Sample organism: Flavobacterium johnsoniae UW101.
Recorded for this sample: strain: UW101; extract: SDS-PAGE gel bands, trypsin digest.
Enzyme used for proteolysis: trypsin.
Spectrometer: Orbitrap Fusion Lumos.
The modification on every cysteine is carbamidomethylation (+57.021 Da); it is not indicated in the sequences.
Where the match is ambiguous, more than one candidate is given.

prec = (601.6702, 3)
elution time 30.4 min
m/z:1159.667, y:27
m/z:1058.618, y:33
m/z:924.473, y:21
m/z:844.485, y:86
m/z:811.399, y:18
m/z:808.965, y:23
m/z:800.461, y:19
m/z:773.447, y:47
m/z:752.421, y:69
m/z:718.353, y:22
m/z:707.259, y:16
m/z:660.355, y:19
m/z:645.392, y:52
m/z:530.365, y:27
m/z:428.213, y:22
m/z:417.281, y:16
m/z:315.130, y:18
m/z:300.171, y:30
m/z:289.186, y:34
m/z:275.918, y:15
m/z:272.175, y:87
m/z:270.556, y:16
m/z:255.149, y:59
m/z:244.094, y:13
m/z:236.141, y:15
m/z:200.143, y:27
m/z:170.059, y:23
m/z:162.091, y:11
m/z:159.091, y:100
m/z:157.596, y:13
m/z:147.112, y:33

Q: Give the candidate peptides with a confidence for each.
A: WLSEKTTLAQDIKAAK
How sure: 0.99

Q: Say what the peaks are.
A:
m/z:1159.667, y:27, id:y11
m/z:1058.618, y:33, id:y10
m/z:924.473, y:21, id:unassigned
m/z:844.485, y:86, id:y8
m/z:811.399, y:18, id:unassigned
m/z:808.965, y:23, id:y15^2+
m/z:800.461, y:19, id:unassigned
m/z:773.447, y:47, id:y7
m/z:752.421, y:69, id:y14^2+
m/z:718.353, y:22, id:unassigned
m/z:707.259, y:16, id:unassigned
m/z:660.355, y:19, id:unassigned
m/z:645.392, y:52, id:y6
m/z:530.365, y:27, id:y5
m/z:428.213, y:22, id:int(LAQD)
m/z:417.281, y:16, id:y4
m/z:315.130, y:18, id:int(AQD)
m/z:300.171, y:30, id:b2
m/z:289.186, y:34, id:y3
m/z:275.918, y:15, id:unassigned
m/z:272.175, y:87, id:a2
m/z:270.556, y:16, id:unassigned
m/z:255.149, y:59, id:unassigned
m/z:244.094, y:13, id:int(QD)
m/z:236.141, y:15, id:unassigned
m/z:200.143, y:27, id:unassigned
m/z:170.059, y:23, id:unassigned
m/z:162.091, y:11, id:unassigned
m/z:159.091, y:100, id:immonium W
m/z:157.596, y:13, id:unassigned
m/z:147.112, y:33, id:y1

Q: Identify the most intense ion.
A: Ion immonium W is the peak at m/z 159.091: the immonium ion of tryptophan.